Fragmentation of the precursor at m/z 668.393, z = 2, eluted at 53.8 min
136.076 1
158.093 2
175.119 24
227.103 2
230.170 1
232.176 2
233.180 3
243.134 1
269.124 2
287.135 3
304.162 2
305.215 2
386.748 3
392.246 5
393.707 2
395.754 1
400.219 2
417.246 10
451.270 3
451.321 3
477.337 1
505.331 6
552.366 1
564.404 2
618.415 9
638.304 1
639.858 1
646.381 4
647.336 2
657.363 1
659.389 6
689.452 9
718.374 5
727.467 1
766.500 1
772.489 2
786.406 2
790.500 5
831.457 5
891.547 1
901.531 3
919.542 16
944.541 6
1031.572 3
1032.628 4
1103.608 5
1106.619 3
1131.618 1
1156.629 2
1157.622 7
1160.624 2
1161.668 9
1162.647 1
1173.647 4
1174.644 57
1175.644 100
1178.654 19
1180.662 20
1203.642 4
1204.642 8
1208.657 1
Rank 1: [+304.2071]-SLLATEIER
Assignment confidence: 0.99
Mods: a TMTpro tag on the N-terminus
Formula: C52[13C]7H103N13[15N]2O19
Monoisotopic mass: 1334.7730 Da
Bond coverage: 8 of 8
Source protein: Phosphatidylinositol 4-kinase alpha (Pi4ka, E9Q3L2)
Taxon: Mus musculus
Measured neutral mass: 1334.771 Da
Specificity: one end was not made by the enzyme
Peak identities: y1-NH3 at 158.093 | y1 at 175.119 | y2-NH3 at 287.135 | y2 at 304.162 | intact tag at 305.215 | b1 at 392.246 | y3-NH3 at 400.219 | y3 at 417.246 | a2 at 477.337 | b2 at 505.331 | b3 at 618.415 | y5 at 647.336 | parent-H2O++ at 659.389 | b4 at 689.452 | y6 at 718.374 | b5-H2O at 772.489 | b5 at 790.500 | y7 at 831.457 | a6 at 891.547 | b6-H2O at 901.531 | b6 at 919.542 | y8 at 944.541 | b7 at 1032.628 | b8 at 1161.668

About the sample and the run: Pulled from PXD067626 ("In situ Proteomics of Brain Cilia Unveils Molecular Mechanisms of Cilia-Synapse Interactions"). Species sampled: Mus musculus. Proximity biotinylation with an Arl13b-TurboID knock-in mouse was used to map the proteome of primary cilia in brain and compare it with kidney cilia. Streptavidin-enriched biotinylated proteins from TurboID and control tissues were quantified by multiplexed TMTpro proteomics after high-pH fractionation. Sample details: extract: streptavidin-enriched biotinylated proteins; fraction: fraction 4. The peptides come from proteins digested with trypsin. MS2 fragmentation method: HCD.